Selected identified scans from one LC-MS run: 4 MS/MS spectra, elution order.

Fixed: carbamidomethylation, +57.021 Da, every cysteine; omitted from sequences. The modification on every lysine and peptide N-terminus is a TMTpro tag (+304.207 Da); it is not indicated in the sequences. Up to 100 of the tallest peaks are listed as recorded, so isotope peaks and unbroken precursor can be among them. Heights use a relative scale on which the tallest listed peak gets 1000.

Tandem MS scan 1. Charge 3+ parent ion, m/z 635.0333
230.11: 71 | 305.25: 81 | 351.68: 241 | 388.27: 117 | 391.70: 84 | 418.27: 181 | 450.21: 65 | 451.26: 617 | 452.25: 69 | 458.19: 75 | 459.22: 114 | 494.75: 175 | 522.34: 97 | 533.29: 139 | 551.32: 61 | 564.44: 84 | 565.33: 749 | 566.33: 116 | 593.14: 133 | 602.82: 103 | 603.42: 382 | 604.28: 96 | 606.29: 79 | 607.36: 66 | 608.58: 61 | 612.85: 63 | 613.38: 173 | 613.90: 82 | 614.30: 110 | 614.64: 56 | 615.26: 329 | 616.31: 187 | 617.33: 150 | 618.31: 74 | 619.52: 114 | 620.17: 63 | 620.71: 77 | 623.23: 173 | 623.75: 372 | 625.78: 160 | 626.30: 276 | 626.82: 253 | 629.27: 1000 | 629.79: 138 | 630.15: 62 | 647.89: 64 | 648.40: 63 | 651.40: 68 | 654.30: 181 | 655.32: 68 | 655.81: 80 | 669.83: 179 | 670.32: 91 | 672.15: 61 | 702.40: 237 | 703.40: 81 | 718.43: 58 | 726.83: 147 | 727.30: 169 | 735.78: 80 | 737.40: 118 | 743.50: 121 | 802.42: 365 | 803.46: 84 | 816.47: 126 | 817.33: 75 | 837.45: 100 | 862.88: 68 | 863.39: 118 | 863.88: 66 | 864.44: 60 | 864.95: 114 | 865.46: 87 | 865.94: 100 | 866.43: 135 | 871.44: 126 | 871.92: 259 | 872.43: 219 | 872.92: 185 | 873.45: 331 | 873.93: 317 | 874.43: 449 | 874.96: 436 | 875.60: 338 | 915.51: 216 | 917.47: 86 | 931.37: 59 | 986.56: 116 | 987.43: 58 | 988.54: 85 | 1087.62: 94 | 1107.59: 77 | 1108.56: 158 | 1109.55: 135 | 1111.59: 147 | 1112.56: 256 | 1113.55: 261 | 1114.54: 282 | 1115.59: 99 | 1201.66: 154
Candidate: LSEPAIATNHNK
Estimated confidence: confident
Other candidates: n/a
Calculated monoisotopic mass: 1902.0820 Da
Precursor mass error: -2.1 ppm
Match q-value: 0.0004
Protein's organism: Homo sapiens
Peak annotations:
ion	m/z
y3++	351.68
b1	418.27
y1	451.26
y1 13C	452.25
b6++	458.19
y5++	459.22
y6++	494.75
y7++	551.32
y2	565.33
y2 13C	566.33
a3	606.29
precursor-H2O+++	629.27
b10++	669.83
y3	702.40
y3 13C	703.40
b11++	726.83
y11++	743.50
b5	802.42
b5 13C	803.46
y4	816.47
y4 13C	817.33
b6	915.51
y5	917.47
b7	986.56
b7 13C	987.43
y6	988.54
b8	1087.62
b9	1201.66

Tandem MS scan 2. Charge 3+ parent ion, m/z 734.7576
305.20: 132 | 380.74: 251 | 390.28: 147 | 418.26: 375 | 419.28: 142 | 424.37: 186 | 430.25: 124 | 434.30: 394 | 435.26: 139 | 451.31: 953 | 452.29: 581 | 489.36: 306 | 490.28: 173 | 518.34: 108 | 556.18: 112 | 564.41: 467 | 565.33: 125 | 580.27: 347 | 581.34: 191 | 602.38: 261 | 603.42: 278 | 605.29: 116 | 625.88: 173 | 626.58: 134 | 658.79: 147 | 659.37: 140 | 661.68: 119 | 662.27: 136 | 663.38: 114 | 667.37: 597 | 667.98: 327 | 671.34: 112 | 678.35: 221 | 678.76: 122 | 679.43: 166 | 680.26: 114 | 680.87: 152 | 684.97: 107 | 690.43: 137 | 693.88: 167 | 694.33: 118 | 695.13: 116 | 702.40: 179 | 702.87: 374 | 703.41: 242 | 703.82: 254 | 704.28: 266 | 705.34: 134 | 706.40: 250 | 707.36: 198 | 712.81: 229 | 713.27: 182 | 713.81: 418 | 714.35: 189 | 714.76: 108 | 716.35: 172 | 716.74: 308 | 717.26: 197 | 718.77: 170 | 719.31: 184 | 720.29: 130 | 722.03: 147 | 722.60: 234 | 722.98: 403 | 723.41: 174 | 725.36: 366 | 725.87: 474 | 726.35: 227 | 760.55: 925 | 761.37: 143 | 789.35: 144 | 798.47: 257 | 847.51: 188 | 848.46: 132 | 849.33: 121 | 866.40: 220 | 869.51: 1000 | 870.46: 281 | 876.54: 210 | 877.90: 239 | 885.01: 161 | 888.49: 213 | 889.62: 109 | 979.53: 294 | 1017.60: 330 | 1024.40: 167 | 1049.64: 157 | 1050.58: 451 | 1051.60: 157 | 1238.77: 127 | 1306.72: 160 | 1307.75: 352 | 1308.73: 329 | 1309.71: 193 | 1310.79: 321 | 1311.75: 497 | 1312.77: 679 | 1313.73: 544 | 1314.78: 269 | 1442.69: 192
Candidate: EPGPIAPSTNSSPVLK
Estimated confidence: confident
Other candidates: n/a
Calculated monoisotopic mass: 2201.2553 Da
Precursor mass error: -2.0 ppm
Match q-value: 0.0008
Protein's organism: Homo sapiens
Peak annotations:
ion	m/z
y4++	380.74
y5++	424.37
b1	434.30
b1 13C	435.26
y1	451.31
b8-H2O++	518.34
y2	564.41
y2 13C	565.33
b10-H2O++	625.88
y10++	667.37
b11++	678.35
y11++	702.87
b12++	722.03
y4	760.55
y4 13C	761.37
b5	798.47
y5	847.51
y5 13C	848.46
b6	869.51
b6 13C	870.46
y15++	885.01
b12	1442.69

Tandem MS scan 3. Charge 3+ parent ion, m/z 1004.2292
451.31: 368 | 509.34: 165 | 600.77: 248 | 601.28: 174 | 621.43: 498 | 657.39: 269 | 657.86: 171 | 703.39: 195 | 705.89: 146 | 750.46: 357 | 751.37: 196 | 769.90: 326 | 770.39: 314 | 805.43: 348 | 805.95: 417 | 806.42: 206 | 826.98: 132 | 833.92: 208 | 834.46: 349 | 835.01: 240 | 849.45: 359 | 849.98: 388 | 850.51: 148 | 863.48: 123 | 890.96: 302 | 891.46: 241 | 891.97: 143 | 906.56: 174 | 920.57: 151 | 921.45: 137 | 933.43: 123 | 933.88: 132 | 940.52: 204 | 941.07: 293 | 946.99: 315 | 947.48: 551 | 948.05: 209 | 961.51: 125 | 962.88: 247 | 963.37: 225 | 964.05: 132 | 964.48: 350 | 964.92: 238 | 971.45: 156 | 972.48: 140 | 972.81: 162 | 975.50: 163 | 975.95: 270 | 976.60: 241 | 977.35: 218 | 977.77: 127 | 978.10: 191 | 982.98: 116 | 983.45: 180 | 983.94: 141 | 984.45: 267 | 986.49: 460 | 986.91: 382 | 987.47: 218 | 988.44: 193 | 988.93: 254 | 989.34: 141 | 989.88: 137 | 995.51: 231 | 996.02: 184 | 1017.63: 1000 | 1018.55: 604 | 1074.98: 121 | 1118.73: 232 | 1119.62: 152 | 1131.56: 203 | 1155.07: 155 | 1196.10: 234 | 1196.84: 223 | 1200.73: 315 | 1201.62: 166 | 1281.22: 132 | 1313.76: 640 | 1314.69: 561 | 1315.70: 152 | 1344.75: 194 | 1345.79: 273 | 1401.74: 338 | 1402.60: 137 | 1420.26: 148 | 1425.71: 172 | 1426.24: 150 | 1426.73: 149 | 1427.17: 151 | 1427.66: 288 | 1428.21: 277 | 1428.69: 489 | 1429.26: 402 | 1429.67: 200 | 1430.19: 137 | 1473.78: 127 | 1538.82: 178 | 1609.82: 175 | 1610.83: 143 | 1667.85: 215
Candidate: QNRPSLAELPQAGPETPGLEGLK
Estimated confidence: confident
Other candidates: n/a
Calculated monoisotopic mass: 3009.6744 Da
Precursor mass error: -2.9 ppm
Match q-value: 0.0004
Protein's organism: Homo sapiens
Peak annotations:
ion	m/z
y1	451.31
y7++	509.34
y3	621.43
b9++	657.39
b3	703.39
b10++	705.89
y4	750.46
y4 13C	751.37
b11++	769.90
b12++	805.95
b13++	834.46
y14++	849.45
y5	863.48
y6	920.57
b15++	947.48
y7	1017.63
y7 13C	1018.55
y8	1118.73
y8 13C	1119.62
b20++	1196.10
b8	1200.73
b8 13C	1201.62
b9	1313.76
b9 13C	1314.69
y10	1344.75
y11	1401.74
y11 13C	1402.60
b11	1538.82
b12	1609.82
b12 13C	1610.83

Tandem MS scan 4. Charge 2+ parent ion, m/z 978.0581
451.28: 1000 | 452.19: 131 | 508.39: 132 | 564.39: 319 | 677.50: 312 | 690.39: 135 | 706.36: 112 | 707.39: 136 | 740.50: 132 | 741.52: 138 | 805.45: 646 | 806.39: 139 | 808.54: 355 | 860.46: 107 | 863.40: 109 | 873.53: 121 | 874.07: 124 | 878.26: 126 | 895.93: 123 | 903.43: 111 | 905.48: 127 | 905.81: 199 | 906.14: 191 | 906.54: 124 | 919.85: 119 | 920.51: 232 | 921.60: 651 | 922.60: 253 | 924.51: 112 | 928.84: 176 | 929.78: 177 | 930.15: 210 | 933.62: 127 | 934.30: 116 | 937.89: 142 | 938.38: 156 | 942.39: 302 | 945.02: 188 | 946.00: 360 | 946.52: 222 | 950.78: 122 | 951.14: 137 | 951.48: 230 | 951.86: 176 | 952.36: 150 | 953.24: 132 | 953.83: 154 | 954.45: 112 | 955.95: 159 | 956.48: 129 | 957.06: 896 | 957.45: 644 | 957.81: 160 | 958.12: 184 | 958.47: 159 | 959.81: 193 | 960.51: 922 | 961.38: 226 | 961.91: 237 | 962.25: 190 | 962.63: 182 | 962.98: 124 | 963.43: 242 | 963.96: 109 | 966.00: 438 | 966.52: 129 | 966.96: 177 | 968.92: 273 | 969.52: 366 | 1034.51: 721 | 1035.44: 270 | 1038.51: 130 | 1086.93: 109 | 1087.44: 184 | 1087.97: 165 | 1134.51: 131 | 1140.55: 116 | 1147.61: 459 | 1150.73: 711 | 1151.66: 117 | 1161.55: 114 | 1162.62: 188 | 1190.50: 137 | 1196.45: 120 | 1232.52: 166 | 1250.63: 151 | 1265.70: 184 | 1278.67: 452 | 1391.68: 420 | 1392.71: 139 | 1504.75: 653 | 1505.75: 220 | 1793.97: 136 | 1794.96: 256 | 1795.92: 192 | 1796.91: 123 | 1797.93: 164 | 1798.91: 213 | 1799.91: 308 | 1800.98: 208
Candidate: M(+15.99)IENLLDLNQK
Estimated confidence: probable
Other candidates: n/a
Calculated monoisotopic mass: 1954.1054 Da
Precursor mass error: -1.9 ppm
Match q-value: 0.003
Protein's organism: Homo sapiens
Peak annotations:
ion	m/z
y1	451.28
b4	808.54
b5-H2O or y5-H2O	903.43
y5	921.60
y5 13C	922.60
precursor-H2O++	968.92
y6 or b6	1034.51
y7	1147.61
b10	1504.75
b10 13C	1505.75

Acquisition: The biological source of the sample is Homo sapiens. Experimental condition: strain: Ramos; material: cells; extract: streptavidin enrichment of probe-labelled proteins (protein-directed ABPP); method: TMT multiplex, MS3, Orbitrap; multiplexed conditions: DMSO or competitors FWG-1A, FWG-1B, FWG-2A, FWG-2B (50 µM, 3 h) followed by alkyne probes FWG-3A, FWG-3B, FWG-4A, FWG-4B (10 µM, 1 h); fraction: 07. The digesting enzyme was trypsin. The spectra were recorded with CID fragmentation. MS2 resolution: low (0.5 m/z tolerance).